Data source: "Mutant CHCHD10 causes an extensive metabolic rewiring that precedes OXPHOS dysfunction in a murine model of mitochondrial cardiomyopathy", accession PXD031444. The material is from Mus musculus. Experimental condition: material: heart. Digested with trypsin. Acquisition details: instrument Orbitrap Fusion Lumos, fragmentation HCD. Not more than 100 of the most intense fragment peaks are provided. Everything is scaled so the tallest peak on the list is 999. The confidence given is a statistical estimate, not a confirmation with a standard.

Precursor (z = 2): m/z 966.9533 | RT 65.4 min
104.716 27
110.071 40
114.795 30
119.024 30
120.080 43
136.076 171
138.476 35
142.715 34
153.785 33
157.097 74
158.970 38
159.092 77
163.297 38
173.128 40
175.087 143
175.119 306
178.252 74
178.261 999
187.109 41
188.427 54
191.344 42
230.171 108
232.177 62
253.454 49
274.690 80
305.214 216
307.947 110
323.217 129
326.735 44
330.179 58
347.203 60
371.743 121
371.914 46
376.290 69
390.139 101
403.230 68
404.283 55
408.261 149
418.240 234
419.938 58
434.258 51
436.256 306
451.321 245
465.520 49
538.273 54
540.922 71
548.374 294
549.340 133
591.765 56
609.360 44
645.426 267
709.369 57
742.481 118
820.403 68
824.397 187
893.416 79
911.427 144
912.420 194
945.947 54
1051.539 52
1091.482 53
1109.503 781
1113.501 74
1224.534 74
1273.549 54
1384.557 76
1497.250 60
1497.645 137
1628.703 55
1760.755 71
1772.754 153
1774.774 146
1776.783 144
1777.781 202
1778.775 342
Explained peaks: y1 +R (175.119), y3 +AT (347.203), y4 +A (418.240), y7 +C(+57.02)IE (820.403), y9 +SW(+15.99) (1109.503), y10 +D (1224.534), y11 +C(+57.02) (1384.557), y12 +L (1497.645), b1 +(+304.21)-M (436.256), b2 +L (549.340), b3 +C(+57.02) (709.369), b4 +D (824.397), b5 +S (911.427), b6 +W(+15.99) (1113.501), y3-NH3 (330.179), b5-H2O (893.416), a1 (408.261), imm(W) (159.092), cleaved tag (305.214)
Ranked matches:
- (+304.21)-MLC(+57.02)DSW(+15.99)C(+57.02)IEAATR: 0.90
Monoisotopic mass: 1931.8864 Da; Error: +2.9 ppm; Bonds covered: 9 of 12; Protein match: Very long-chain specific acyl-CoA dehydrogenase, mitochondrial (Acadvl, P50544); Location: 602-614; Organism: Mus musculus; Order not shown by the fragments: C7-E9, A11-T12